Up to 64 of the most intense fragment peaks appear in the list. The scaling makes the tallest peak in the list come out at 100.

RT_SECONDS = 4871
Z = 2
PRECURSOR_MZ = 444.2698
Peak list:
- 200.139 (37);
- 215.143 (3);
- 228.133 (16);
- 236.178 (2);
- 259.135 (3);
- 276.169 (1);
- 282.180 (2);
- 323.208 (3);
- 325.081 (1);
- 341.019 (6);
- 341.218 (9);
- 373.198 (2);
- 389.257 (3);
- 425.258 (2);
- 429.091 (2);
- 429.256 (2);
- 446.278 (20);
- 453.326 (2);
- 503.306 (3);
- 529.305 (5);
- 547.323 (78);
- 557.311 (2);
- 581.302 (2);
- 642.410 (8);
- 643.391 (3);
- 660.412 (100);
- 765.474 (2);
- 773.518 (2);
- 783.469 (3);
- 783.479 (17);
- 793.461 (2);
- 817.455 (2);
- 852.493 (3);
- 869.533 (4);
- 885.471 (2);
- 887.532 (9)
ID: NLLTGLTR, probability 0.99
Mods: none
Molecular formula: C38H70N12O12
Monoisotopic mass: 886.5236 Da
Share of listed intensity explained: 79%
Backbone bonds with an ion: 5 of 7
Observed mass: 886.525 Da
Residues the ladder does not order: N1-L2, T7-R8
Annotated peaks: 660.412 y6, 547.323 y5, 200.139 a2, 446.278 y4, 228.133 b2, 341.218 b3, 642.410 y6-H2O, 529.305 y5-H2O, 643.391 y6-NH3, 215.143 internal LT, 323.208 b3-H2O, 389.257 y3, 429.256 y4-NH3, 276.169 y2

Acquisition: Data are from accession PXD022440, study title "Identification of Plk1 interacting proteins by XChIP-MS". Organism(s): Xenopus laevis. Conditions of this sample: material: chromatin immunoprecipitate from sperm nuclei replicated in egg extract; extract: formaldehyde cross-linked chromatin immunoprecipitation, in-gel tryptic digest. The protein sample was treated with trypsin for digestion. MS instrument: TripleTOF 4600.